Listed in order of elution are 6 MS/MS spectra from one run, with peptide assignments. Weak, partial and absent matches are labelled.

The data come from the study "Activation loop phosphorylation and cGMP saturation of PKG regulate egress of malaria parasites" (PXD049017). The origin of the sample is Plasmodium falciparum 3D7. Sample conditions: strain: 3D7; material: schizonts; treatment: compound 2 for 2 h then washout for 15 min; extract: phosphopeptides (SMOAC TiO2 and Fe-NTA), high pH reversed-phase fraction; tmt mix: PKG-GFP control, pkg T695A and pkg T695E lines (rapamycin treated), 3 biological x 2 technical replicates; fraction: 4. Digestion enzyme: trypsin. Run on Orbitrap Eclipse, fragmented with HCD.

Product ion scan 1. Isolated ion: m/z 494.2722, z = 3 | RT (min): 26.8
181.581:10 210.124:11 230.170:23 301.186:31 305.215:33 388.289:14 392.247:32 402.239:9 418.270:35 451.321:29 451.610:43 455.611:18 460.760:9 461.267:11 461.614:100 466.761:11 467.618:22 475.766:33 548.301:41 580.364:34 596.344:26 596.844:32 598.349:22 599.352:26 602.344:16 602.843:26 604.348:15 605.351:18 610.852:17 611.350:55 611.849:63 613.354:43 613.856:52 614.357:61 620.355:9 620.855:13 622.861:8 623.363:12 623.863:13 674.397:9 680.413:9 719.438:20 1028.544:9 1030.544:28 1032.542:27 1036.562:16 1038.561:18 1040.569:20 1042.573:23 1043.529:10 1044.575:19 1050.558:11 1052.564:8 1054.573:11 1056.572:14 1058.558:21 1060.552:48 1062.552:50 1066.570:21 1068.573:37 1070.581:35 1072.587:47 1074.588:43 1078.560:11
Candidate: [TMTpro]-SS[Phospho]SVREK[TMTpro]
Confidence in the match: uncertain, 55%
Other contenders: [TMTpro]-SSS[Phospho]VREK[TMTpro] [uncertain, 40%]
Peak annotations for the first candidate:
cleaved tag	305.215
b1	392.247
b5-H3PO4²⁺	402.239
y4²⁺	418.270
y1	451.321
b2-H3PO4	461.267
p-H3PO4³⁺	461.614
b6-H3PO4²⁺	466.761
b3-H3PO4	548.301
y2	580.364
y3-NH3	719.438

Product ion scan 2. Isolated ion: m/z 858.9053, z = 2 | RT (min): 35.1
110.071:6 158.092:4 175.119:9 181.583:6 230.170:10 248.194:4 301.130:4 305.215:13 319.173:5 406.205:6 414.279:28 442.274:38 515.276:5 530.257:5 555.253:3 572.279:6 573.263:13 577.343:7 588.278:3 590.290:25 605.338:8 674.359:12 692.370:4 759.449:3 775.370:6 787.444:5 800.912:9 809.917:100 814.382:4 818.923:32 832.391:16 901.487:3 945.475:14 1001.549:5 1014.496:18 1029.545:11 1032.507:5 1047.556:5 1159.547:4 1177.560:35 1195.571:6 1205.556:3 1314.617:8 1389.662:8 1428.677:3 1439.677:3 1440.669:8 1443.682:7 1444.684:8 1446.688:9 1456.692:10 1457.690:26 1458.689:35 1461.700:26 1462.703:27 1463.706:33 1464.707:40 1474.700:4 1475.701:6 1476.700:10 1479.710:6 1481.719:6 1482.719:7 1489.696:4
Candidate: [TMTpro]-HYS[Phospho]LGGQPSSSGR
Confidence in the match: secure, 99%
Peak annotations:
H immonium	110.071
y1-NH3	158.092
y1	175.119
cleaved tag	305.215
y3	319.173
y4	406.205
a1	414.279
b1	442.274
b7-H3PO4²⁺	515.276
y6-H2O	572.279
y6-NH3	573.263
a2	577.343
y6	590.290
b2	605.338
b3-H3PO4	674.359
y8	775.370
b4-H3PO4	787.444
p-H3PO4²⁺	809.917
y9-H2O	814.382
y9	832.391
b6-H3PO4	901.487
y10	945.475
y11-H3PO4	1014.496
b7-H3PO4	1029.545
y12-H3PO4	1177.560

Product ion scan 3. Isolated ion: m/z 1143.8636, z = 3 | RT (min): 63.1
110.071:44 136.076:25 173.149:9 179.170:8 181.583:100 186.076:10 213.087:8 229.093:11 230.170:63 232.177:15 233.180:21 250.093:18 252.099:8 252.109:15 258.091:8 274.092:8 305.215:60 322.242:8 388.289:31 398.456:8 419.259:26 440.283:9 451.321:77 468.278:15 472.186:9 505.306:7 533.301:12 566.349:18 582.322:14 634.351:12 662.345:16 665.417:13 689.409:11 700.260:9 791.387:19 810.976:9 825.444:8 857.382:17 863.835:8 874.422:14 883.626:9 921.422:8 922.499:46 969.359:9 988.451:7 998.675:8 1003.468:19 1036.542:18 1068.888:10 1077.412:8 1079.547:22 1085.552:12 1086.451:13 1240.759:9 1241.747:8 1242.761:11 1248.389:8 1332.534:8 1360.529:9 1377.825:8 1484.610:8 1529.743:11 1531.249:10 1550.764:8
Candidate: [TMTpro]-NNEET[Phospho]ETS[Phospho]DYYIEHNENK[TMTpro]K[TMTpro]
Confidence in the match: uncertain, 40%
Other contenders: [TMTpro]-NNEET[Phospho]ETSDY[Phospho]YIEHNENK[TMTpro]K[TMTpro] [outside chance, 20%]; [TMTpro]-NNEET[Phospho]ET[Phospho]SDYYIEHNENK[TMTpro]K[TMTpro] [outside chance, 15%]; [TMTpro]-NNEET[Phospho]ETSDYY[Phospho]IEHNENK[TMTpro]K[TMTpro] [outside chance, 10%]
Peak annotations for the first candidate:
H immonium	110.071
Y immonium	136.076
cleaved tag	305.215
b1	419.259
y1	451.321
a2	505.306
b2	533.301
a3	634.351
b3	662.345
y6²⁺	689.409
b4	791.387
b5-H3PO4	874.422
y2	883.626
b6-H3PO4	1003.468
y5	1240.759
y6	1377.825

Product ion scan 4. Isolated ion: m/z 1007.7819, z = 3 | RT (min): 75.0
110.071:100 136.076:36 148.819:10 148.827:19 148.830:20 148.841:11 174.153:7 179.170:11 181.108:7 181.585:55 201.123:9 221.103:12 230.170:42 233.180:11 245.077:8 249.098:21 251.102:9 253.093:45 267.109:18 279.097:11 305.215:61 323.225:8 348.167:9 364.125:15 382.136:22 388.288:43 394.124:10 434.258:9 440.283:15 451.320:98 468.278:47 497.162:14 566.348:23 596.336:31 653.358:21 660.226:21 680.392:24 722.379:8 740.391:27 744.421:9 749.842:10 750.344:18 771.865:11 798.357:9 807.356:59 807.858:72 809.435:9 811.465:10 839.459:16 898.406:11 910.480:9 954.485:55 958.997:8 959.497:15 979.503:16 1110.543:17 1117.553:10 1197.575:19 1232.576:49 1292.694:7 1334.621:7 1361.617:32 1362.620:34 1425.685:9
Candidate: [TMTpro]-YQGSVDYDEHDISMS[Phospho]TENDK[TMTpro]
Confidence in the match: probable, 90%
Other contenders: [TMTpro]-YQGSVDYDEHDISMST[Phospho]ENDK[TMTpro] [outside chance, 5%]
Peak annotations for the first candidate:
H immonium	110.071
Y immonium	136.076
int(IS)	201.123
int(DE)	245.077
int(EH-H2O)	249.098
int(DY-CO)	251.102
int(HD)	253.093
int(EH)	267.109
int(DY)	279.097
cleaved tag	305.215
int(DEH-H2O)	364.125
int(DEH)	382.136
int(DYD)	394.124
a1	440.283
y1	451.320
b1	468.278
int(DEHD)	497.162
y2	566.348
b2	596.336
b3	653.358
y3	680.392
b4-H2O	722.379
b4	740.391
b10²⁺	749.842
b11-H2O²⁺	798.357
b11²⁺	807.356
b11²⁺ M+1	807.858
y4	809.435
a5	811.465
b5	839.459
b13-H2O²⁺	898.406
y5	910.480
b6	954.485
y6-H3PO4	979.503
y7-H3PO4	1110.543
b7	1117.553
y8-H3PO4	1197.575
b8	1232.576
b9	1361.617
b9 M+1	1362.620
y10-H3PO4	1425.685

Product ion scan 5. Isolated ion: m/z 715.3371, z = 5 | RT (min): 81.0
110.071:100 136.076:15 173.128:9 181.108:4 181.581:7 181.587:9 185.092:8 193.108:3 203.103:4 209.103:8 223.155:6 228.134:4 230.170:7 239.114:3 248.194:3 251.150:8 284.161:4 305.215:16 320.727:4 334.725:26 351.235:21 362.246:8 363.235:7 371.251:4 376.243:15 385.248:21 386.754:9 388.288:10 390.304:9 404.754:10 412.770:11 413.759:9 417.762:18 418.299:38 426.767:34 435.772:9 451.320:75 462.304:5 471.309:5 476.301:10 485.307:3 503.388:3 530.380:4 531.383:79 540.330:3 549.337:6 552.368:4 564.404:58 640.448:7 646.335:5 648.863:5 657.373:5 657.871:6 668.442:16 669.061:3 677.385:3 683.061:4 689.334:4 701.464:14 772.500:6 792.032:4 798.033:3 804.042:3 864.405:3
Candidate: [TMTpro]-ILHTTVQTDYSS[Phospho]NRS[Phospho]NC[Carbamidomethyl]ETEAHLK[TMTpro]
Confidence in the match: outside chance, 15%
Other contenders: [TMTpro]-ILHTTVQTDYS[Phospho]S[Phospho]NRSNC[Carbamidomethyl]ETEAHLK[TMTpro] [outside chance, 10%]; [TMTpro]-ILHTTVQTDYS[Phospho]SNRS[Phospho]NC[Carbamidomethyl]ETEAHLK[TMTpro] [outside chance, 10%]; [TMTpro]-ILHTTVQTDY[Phospho]SSNRS[Phospho]NC[Carbamidomethyl]ETEAHLK[TMTpro] [outside chance, 10%]
Peak annotations for the first candidate:
H immonium	110.071
Y immonium	136.076
int(AH-CO)	181.108
int(TT-H2O)	185.092
int(TT)	203.103
int(AH)	209.103
int(LH-CO)	223.155
int(VQ)	228.134
int(HT)	239.114
int(LH)	251.150
cleaved tag	305.215
b3²⁺	334.725
y3²⁺	351.235
b4-H2O²⁺	376.243
b4²⁺	385.248
y4²⁺	386.754
a1	390.304
b1	418.299
b5-H2O²⁺	426.767
b5²⁺	435.772
y1	451.320
b6-H2O²⁺	476.301
b6²⁺	485.307
a2	503.388
b2	531.383
b7-H2O²⁺	540.330
b7²⁺	549.337
y2	564.404
a3	640.448
y8²⁺	646.335
b9-NH3²⁺	648.863
b9²⁺	657.373
b9²⁺ M+1	657.871
b3	668.442
y3	701.464
y4	772.500

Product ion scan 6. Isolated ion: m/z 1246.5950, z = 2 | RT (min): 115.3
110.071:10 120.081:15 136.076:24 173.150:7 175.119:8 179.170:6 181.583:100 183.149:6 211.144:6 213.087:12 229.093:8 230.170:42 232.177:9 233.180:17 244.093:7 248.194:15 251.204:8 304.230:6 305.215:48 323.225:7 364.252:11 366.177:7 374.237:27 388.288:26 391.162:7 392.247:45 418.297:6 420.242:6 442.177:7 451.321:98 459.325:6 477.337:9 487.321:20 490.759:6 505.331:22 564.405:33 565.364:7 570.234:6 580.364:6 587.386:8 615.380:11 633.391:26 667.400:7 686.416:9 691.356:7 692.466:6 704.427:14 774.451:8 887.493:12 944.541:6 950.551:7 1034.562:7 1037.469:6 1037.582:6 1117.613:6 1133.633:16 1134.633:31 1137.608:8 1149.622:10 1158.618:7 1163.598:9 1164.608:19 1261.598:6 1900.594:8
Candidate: [TMTpro]-SIQAS[Phospho]NFEPS[Phospho]GSMQLK[TMTpro]
Confidence in the match: uncertain, 60%
Other contenders: [TMTpro]-SIQAS[Phospho]NFEPSGS[Phospho]MQLK[TMTpro] [uncertain, 40%]
Peak annotations for the first candidate:
F immonium	120.081
cleaved tag	305.215
a1	364.252
int(NFE)	391.162
b1	392.247
y1	451.321
a2	477.337
b2-H2O	487.321
b2	505.331
y2	564.405
b3-H2O	615.380
b3	633.391
b4-H2O	686.416
y3	692.466
b4	704.427
b6-H3PO4	887.493
b7-H3PO4	1034.562
y8-H3PO4	1133.633
b8-H3PO4	1163.598